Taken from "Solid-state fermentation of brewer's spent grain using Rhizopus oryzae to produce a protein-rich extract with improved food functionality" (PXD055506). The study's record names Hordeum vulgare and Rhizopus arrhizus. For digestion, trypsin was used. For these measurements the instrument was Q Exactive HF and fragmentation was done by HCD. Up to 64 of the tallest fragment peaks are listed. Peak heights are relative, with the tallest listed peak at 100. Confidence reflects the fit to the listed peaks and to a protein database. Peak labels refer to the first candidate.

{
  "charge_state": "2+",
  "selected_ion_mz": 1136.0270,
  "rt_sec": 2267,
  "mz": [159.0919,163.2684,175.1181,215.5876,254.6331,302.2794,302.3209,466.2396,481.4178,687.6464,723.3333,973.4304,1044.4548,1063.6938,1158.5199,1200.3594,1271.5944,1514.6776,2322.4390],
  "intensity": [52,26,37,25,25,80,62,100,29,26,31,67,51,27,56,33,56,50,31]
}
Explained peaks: 175.1181 -> y1; 466.2396 -> y4; 723.3333 -> y7; 973.4304 -> y9; 1044.4548 -> y10; 1158.5199 -> y11; 1271.5944 -> y12; 1514.6776 -> y14; 159.0919 -> imm(W)
Plausible peptides: {"LTWGNNANELNASYAADGYAR": "highly likely, 90%"}
Modifications: none